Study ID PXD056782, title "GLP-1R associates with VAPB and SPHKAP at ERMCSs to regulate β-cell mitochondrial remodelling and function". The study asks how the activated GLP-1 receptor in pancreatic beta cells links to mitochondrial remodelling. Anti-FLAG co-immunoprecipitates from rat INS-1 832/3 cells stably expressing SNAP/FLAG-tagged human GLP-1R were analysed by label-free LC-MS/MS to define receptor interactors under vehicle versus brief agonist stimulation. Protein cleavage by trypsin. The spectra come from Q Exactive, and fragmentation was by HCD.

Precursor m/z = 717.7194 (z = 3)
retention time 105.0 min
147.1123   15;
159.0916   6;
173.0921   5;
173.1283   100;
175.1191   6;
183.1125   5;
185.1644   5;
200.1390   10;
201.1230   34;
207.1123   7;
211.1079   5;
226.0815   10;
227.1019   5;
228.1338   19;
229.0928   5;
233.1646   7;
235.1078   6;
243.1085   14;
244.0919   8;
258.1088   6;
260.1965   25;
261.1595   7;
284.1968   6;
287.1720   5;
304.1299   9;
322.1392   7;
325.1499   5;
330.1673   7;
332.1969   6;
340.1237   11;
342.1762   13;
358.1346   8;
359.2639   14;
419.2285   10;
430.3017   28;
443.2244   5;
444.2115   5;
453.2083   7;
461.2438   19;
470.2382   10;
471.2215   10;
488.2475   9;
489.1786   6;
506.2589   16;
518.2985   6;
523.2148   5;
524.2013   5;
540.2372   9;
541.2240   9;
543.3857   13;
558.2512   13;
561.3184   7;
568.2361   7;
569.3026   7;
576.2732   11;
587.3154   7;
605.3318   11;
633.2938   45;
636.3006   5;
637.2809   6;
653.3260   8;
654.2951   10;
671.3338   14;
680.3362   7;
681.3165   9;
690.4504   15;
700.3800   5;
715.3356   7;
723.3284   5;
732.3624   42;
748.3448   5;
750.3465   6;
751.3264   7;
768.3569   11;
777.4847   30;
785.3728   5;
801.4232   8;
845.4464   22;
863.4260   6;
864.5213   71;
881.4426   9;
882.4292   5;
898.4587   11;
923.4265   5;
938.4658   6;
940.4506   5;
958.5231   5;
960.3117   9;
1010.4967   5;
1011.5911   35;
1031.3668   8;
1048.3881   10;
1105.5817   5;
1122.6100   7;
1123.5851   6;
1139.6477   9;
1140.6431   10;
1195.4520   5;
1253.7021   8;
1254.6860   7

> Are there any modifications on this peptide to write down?
Negative.

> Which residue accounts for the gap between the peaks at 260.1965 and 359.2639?
Gap 99.0674: valine (V), residue mass 99.0684.

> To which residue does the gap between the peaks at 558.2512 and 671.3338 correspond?
Peak-to-peak difference 113.0826; matches leucine or isoleucine (L/I), residue mass 113.0841.

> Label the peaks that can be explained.
147.1123 [y1]; 173.1283 [a2]; 183.1125 [b2-H2O]; 200.1390 [int(NL-CO)]; 201.1230 [b2]; 207.1123 [int(FS-CO)]; 226.0815 [int(EN-H2O)]; 228.1338 [int(NL)]; 229.0928 [int(NN)]; 233.1646 [int(FI-CO)]; 235.1078 [int(FS)]; 243.1085 [int(NQ)]; 244.0919 [int(EN)]; 260.1965 [y2]; 261.1595 [int(FI)]; 284.1968 [int(IAV)]; 304.1299 [int(FSS-H2O)]; 322.1392 [int(FSS)]; 330.1673 [b3]; 332.1969 [int(FIA)]; 340.1237 [int(ENN-H2O)]; 342.1762 [int(NNL)]; 358.1346 [int(ENN)]; 359.2639 [y3]; 419.2285 [int(SFIA)]; 430.3017 [y4]; 444.2115 [b4]; 470.2382 [int(NLNQ)]; 471.2215 [int(IENN)]; 540.2372 [b5-H2O]; 541.2240 [b5-NH3]; 543.3857 [y5]; 558.2512 [b5]; 561.3184 [y10-H2O²⁺]; 653.3260 [b6-H2O]; 671.3338 [b6]; 690.4504 [y6]; 768.3569 [b7-NH3]; 777.4847 [y7]; 785.3728 [b7]; 864.5213 [y8]; 881.4426 [b8-NH3]; 898.4587 [b8]; 1011.5911 [y9]; 1122.6100 [y10-NH3]; 1139.6477 [y10]; 1140.6431 [y10 M+1]; 1253.7021 [y11]

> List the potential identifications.
SIENNLNLNQFSSFIAVIK [0.99]